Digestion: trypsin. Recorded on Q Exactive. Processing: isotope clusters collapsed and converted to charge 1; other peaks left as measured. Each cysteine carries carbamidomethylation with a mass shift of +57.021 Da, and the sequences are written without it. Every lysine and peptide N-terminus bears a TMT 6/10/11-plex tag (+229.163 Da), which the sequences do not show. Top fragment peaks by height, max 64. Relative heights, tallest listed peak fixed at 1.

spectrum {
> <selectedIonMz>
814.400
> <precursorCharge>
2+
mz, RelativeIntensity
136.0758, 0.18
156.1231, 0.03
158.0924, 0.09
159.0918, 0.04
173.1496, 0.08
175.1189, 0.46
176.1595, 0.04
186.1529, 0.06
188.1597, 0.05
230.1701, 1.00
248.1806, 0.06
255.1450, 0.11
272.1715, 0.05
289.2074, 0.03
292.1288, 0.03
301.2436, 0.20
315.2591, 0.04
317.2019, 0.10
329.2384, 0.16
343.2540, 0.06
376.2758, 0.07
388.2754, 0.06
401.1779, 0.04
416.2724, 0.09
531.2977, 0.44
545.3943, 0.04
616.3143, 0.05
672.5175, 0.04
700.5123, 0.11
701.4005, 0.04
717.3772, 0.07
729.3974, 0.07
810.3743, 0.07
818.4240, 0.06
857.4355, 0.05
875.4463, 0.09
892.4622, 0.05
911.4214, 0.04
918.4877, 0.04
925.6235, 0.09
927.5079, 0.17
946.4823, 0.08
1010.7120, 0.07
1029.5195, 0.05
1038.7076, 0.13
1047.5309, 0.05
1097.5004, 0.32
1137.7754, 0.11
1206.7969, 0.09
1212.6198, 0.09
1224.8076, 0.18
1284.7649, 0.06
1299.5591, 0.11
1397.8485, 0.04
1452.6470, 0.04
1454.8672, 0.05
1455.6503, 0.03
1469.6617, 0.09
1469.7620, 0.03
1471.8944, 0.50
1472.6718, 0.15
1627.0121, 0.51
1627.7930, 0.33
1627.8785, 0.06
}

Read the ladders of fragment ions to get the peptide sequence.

In neutral form, the 2+ precursor at m/z 814.400 has a mass of 1626.785 Da.

y ladder (C-terminus first), start = water + proton (19.018):
y1 175.1189: +156.1011 = R
y(n) 810.3743: +635.2554 = an open gap
y(n) 911.4214: +101.0471 = T
y(n) 1097.5004: +186.0790 = W
y(n) 1299.5591: +202.0587 = possibly A + M, or D + S (order not shown)
Gap from the last y ion to MH+: 328.23 = V with the terminal +229.16

The b ladder begins at 1.007 (a proton) and is read from the N-terminus:
b1 329.2384: +328.2311 = V with the terminal +229.16
b2 416.2724: +87.0340 = S
b3 531.2977: +115.0253 = D
b4 717.3772: +186.0795 = W
b5 818.4240: +101.0468 = T
b6 875.4463: +57.0223 = G
b7 946.4823: +71.0360 = A
b8 1047.5309: +101.0486 = T

Given the precursor mass, the b ion at 1047.5309 and the y ion at 175.1189 break bonds that are 406.15 apart: an open gap

That gives VSDWTGAT[406.15 Da]R; these steps do not settle the rest.

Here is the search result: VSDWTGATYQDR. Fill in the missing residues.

The gap of 406.15 is YQD, calculated 406.149.
Total: 1626.784 Da calculated, 1626.785 Da from the precursor.

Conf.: firm, 99%
Peak labels: 175.12 [y1], 810.37 [y7], 911.42 [y8], 1097.50 [y9], 1299.56 [y11], 329.24 [b1], 416.27 [b2], 531.30 [b3], 717.38 [b4], 818.42 [b5], 875.45 [b6], 946.48 [b7], 1047.53 [b8], 158.09 [y1-17], 401.18 [y3-17], 857.44 [b6-18], 1029.52 [b8-18], 301.24 [a1], 388.28 [a2], 918.49 [a7], 1627.79 [parent], 136.08 [Y immonium], 159.09 [W immonium], 230.17 [tag ion]